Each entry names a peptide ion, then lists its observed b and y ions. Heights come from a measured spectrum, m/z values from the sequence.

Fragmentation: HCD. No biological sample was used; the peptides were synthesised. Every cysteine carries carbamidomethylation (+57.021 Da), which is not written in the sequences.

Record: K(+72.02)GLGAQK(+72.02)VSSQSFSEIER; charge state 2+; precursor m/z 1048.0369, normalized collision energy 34
	mz: 175.119, int: 31 [y1]
	mz: 258.145, int: 27 [b2]
	mz: 304.162, int: 12 [y2]
	mz: 371.229, int: 28 [b3]
	mz: 417.246, int: 9 [y3]
	mz: 428.250, int: 12 [b4]
	mz: 499.287, int: 9 [b5]
	mz: 546.288, int: 6 [y4]
	mz: 627.346, int: 10 [b6]
	mz: 633.320, int: 11 [y5]
	mz: 780.389, int: 8 [y6]
	mz: 827.462, int: 7 [b7]
	mz: 867.421, int: 18 [y7]
	mz: 926.531, int: 5 [b8]
	mz: 995.479, int: 8 [y8]
	mz: 1082.511, int: 24 [y9]
	mz: 1169.543, int: 100 [y10]
	mz: 1268.612, int: 65 [y11]
	mz: 1468.728, int: 35 [y12]
	mz: 1596.786, int: 19 [y13]
	mz: 1667.823, int: 7 [y14]
	mz: 1724.845, int: 13 [y15]

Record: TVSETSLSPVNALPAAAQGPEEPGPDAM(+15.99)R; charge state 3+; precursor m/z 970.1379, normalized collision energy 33
	mz: 175.119, int: 19 [y1]
	mz: 201.123, int: 2 [b2]
	mz: 805.394, int: 2 [b8]
	mz: 1001.515, int: 3 [b10]
	mz: 1152.568, int: 100 [y23 2+]

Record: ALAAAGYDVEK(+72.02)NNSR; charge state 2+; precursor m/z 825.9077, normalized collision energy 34
	mz: 175.119, int: 9 [y1]
	mz: 185.128, int: 44 [b2]
	mz: 256.166, int: 58 [b3]
	mz: 262.151, int: 5 [y2]
	mz: 327.203, int: 23 [b4]
	mz: 376.194, int: 5 [y3]
	mz: 398.240, int: 4 [b5]
	mz: 455.261, int: 2 [b6]
	mz: 490.237, int: 13 [y4]
	mz: 618.325, int: 1 [b7]
	mz: 690.353, int: 25 [y5]
	mz: 819.396, int: 37 [y6]
	mz: 918.464, int: 41 [y7]
	mz: 1033.491, int: 52 [y8]
	mz: 1196.554, int: 30 [y9]
	mz: 1253.576, int: 100 [y10]
	mz: 1324.613, int: 60 [y11]
	mz: 1395.650, int: 22 [y12]
	mz: 1466.687, int: 14 [y13]

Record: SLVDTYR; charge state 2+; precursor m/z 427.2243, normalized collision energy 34
	mz: 175.119, int: 24 [y1]
	mz: 201.123, int: 53 [b2]
	mz: 300.192, int: 1 [b3]
	mz: 327.166, int: 1 [y5 2+]
	mz: 338.182, int: 5 [y2]
	mz: 415.219, int: 1 [b4]
	mz: 439.230, int: 64 [y3]
	mz: 554.257, int: 62 [y4]
	mz: 653.325, int: 100 [y5]
	mz: 766.409, int: 2 [y6]

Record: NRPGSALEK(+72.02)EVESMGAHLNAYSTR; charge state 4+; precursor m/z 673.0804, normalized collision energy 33
	mz: 175.119, int: 11 [y1]
	mz: 271.151, int: 25 [b2]
	mz: 276.167, int: 5 [y2]
	mz: 348.693, int: 2 [b7 2+]
	mz: 356.175, int: 2 [y6 2+]
	mz: 363.199, int: 15 [y3]
	mz: 413.214, int: 5 [b8 2+]
	mz: 481.246, int: 28 [y8 2+]
	mz: 512.258, int: 9 [b5]
	mz: 513.272, int: 16 [b9 2+]
	mz: 516.765, int: 4 [y9 2+]
	mz: 526.262, int: 12 [y4]
	mz: 545.275, int: 9 [y10 2+]
	mz: 553.267, int: 3 [b15 3+]
	mz: 577.794, int: 13 [b10 2+]
	mz: 583.295, int: 59 [b6]
	mz: 597.299, int: 18 [y5]
	mz: 610.796, int: 26 [y11 2+]
	mz: 622.300, int: 3 [y16 3+]
	mz: 622.632, int: 5 [b17 3+]
	mz: 654.312, int: 56 [y12 2+]
	mz: 696.379, int: 53 [b7]
	mz: 711.342, int: 56 [y6]
	mz: 718.833, int: 64 [y13 2+]
	mz: 735.365, int: 7 [b13 2+]
	mz: 768.367, int: 60 [y14 2+]
	mz: 824.426, int: 59 [y7]
	mz: 825.421, int: 100 [b8]
	mz: 829.396, int: 61 [b15 2+]
	mz: 832.888, int: 37 [y15 2+]
	mz: 932.947, int: 16 [y16 2+]
	mz: 933.444, int: 14 [b17 2+]
	mz: 961.485, int: 48 [y8]
	mz: 997.468, int: 4 [y17 2+]
	mz: 1025.537, int: 16 [b9]
	mz: 1032.522, int: 11 [y9]
	mz: 1154.580, int: 33 [b10]
	mz: 1220.584, int: 10 [y11]
	mz: 1253.648, int: 3 [b11]
	mz: 1307.616, int: 16 [y12]
	mz: 1436.659, int: 9 [y13]
	mz: 1535.727, int: 2 [y14]

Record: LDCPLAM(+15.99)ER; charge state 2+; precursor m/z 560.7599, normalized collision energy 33
	mz: 175.119, int: 100 [y1]
	mz: 229.118, int: 74 [b2]
	mz: 304.162, int: 18 [y2]
	mz: 366.689, int: 28 [y6 2+]
	mz: 451.197, int: 20 [y3]
	mz: 522.234, int: 44 [y4]
	mz: 635.318, int: 29 [y5]
	mz: 732.371, int: 98 [y6]

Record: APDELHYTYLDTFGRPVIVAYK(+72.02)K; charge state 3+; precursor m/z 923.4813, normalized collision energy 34
	mz: 147.113, int: 63 [y1]
	mz: 169.097, int: 17 [b2]
	mz: 284.124, int: 22 [b3]
	mz: 347.229, int: 100 [y2]
	mz: 413.167, int: 50 [b4]
	mz: 464.214, int: 11 [b8 2+]
	mz: 510.292, int: 32 [y3]
	mz: 526.251, int: 26 [b5]
	mz: 581.329, int: 36 [y4]
	mz: 663.310, int: 65 [b6]
	mz: 680.398, int: 12 [y5]
	mz: 725.924, int: 37 [y12 2+]
	mz: 793.482, int: 7 [y6]
	mz: 826.373, int: 38 [b7]
	mz: 839.980, int: 8 [y14 2+]
	mz: 890.420, int: 9 [b15 2+]
	mz: 921.512, int: 15 [y15 2+]
	mz: 927.421, int: 15 [b8]
	mz: 972.035, int: 47 [y16 2+]
	mz: 988.481, int: 21 [b17 2+]
	mz: 989.603, int: 24 [y8]
	mz: 1045.023, int: 34 [b18 2+]
	mz: 1053.567, int: 59 [y17 2+]
	mz: 1090.484, int: 7 [b9]
	mz: 1094.557, int: 39 [b19 2+]
	mz: 1122.097, int: 48 [y18 2+]
	mz: 1130.076, int: 44 [b20 2+]
	mz: 1178.639, int: 6 [y19 2+]
	mz: 1202.726, int: 8 [y10]
	mz: 1203.568, int: 12 [b10]
	mz: 1211.608, int: 26 [b21 2+]
	mz: 1300.673, int: 10 [y21 2+]
	mz: 1311.666, int: 8 [b22 2+]
	mz: 1318.595, int: 19 [b11]
	mz: 1450.842, int: 7 [y12]
	mz: 1565.869, int: 14 [y13]
	mz: 1678.953, int: 6 [y14]
	mz: 1779.834, int: 5 [b15]
	mz: 1943.064, int: 8 [y16]

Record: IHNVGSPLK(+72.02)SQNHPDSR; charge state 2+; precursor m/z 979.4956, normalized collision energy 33
	mz: 175.119, int: 25 [y1]
	mz: 251.150, int: 86 [b2]
	mz: 262.151, int: 58 [y2]
	mz: 365.193, int: 87 [b3]
	mz: 464.262, int: 15 [b4]
	mz: 474.231, int: 46 [y4]
	mz: 521.283, int: 14 [b5]
	mz: 611.290, int: 22 [y5]
	mz: 922.954, int: 26 [y16 2+]
	mz: 940.423, int: 30 [y8]
	mz: 1140.539, int: 27 [y9]
	mz: 1350.676, int: 100 [y11]
	mz: 1437.708, int: 21 [y12]
	mz: 1484.760, int: 24 [b13]
	mz: 1494.729, int: 83 [y13]
	mz: 1593.798, int: 35 [y14]
	mz: 1707.841, int: 47 [y15]

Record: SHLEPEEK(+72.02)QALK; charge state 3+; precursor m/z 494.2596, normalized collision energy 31
	mz: 147.113, int: 100 [y1]
	mz: 225.098, int: 21 [b2]
	mz: 230.150, int: 2 [y4 2+]
	mz: 234.116, int: 10 [b4 2+]
	mz: 260.197, int: 29 [y2]
	mz: 282.642, int: 3 [b5 2+]
	mz: 330.208, int: 8 [y5 2+]
	mz: 331.234, int: 8 [y3]
	mz: 338.182, int: 18 [b3]
	mz: 347.164, int: 3 [b6 2+]
	mz: 459.251, int: 3 [y7 2+]
	mz: 459.293, int: 10 [y4]
	mz: 467.225, int: 51 [b4]
	mz: 507.777, int: 6 [y8 2+]
	mz: 564.278, int: 4 [b5]
	mz: 572.298, int: 6 [y9 2+]
	mz: 611.291, int: 6 [b10 2+]
	mz: 659.409, int: 11 [y5]
	mz: 667.833, int: 2 [b11 2+]
	mz: 693.320, int: 5 [b6]
	mz: 788.451, int: 51 [y6]
	mz: 822.363, int: 6 [b7]
	mz: 1022.479, int: 4 [b8]
	mz: 1150.537, int: 1 [b9]
	mz: 1221.575, int: 1 [b10]